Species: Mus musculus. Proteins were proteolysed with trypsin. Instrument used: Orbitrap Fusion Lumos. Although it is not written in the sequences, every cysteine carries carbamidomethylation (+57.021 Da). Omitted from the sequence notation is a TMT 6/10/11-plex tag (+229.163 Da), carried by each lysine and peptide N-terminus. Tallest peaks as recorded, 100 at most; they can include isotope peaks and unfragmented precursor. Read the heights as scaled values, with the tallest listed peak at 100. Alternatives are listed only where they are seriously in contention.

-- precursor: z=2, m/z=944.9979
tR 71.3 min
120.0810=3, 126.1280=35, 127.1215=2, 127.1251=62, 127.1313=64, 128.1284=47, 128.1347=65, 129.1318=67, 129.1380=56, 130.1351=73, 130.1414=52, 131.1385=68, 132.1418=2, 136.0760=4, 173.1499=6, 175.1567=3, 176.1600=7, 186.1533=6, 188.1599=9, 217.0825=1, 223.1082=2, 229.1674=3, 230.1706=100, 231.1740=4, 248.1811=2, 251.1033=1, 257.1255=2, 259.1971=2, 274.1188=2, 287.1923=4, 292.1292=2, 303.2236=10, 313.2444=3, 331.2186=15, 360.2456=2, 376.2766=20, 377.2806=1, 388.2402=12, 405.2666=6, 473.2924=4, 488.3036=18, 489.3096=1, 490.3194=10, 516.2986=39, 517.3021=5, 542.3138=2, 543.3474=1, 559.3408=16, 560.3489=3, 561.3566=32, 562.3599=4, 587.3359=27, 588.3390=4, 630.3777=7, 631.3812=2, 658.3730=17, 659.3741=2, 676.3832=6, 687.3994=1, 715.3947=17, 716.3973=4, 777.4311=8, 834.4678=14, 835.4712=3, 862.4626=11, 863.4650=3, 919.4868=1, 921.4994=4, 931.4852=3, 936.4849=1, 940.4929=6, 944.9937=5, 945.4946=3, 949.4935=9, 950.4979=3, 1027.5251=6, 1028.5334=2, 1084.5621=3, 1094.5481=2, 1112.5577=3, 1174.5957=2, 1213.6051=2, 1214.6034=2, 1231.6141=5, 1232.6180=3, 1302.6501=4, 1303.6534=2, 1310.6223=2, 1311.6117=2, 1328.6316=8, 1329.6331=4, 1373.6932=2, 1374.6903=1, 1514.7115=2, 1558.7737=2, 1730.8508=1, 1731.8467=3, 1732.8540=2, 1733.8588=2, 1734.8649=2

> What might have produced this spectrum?
1. TGQAAGFSYTDANK (confidence 99%)

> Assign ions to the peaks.
376.2766 (y1) | 490.3194 (y2) | 561.3566 (y3) | 676.3832 (y4) | 777.4311 (y5) | 940.4929 (y6) | 1027.5251 (y7) | 1174.5957 (y8) | 1231.6141 (y9) | 1302.6501 (y10) | 1373.6932 (y11) | 1558.7737 (y13) | 331.2186 (b1) | 388.2402 (b2) | 516.2986 (b3) | 587.3359 (b4) | 658.3730 (b5) | 715.3947 (b6) | 862.4626 (b7) | 949.4935 (b8) | 1112.5577 (b9) | 1213.6051 (b10) | 1328.6316 (b11) | 473.2924 (y2-NH3) | 543.3474 (y3-H2O) | 931.4852 (b8-H2O) | 1094.5481 (b9-H2O) | 1310.6223 (b11-H2O) | 303.2236 (a1) | 360.2456 (a2) | 488.3036 (a3) | 559.3408 (a4) | 630.3777 (a5) | 687.3994 (a6) | 834.4678 (a7) | 921.4994 (a8) | 1084.5621 (a9) | 936.4849 (p-NH3++) | 944.9937 (p++) | 217.0825 (internal TD) | 223.1082 (internal SY-CO) | 251.1033 (internal SY) | 257.1255 (internal GQA) | 274.1188 (internal GFS-H2O) | 292.1292 (internal GFS) | 120.0810 (imm. F) | 136.0760 (imm. Y) | 230.1706 (cleaved tag) | 126.1280 (reporter) | 127.1215 (reporter) | 127.1251 (reporter) | 127.1313 (reporter) | 128.1284 (reporter) | 128.1347 (reporter) | 129.1318 (reporter) | 129.1380 (reporter) | 130.1351 (reporter) | 130.1414 (reporter) | 131.1385 (reporter) | 132.1418 (reporter isotope) | 231.1740 (cleaved tag isotope) | 377.2806 (y1 isotope) | 489.3096 (a3 isotope) | 517.3021 (b3 isotope) | 560.3489 (a4 isotope) | 562.3599 (y3 isotope) | 588.3390 (b4 isotope) | 631.3812 (a5 isotope) | 659.3741 (b5 isotope) | 716.3973 (b6 isotope) | 835.4712 (a7 isotope) | 863.4650 (b7 isotope) | 945.4946 (p++ isotope) | 950.4979 (b8 isotope) | 1028.5334 (y7 isotope) | 1214.6034 (b10 isotope) | 1232.6180 (y9 isotope) | 1303.6534 (y10 isotope) | 1329.6331 (b11 isotope) | 1374.6903 (y11 isotope)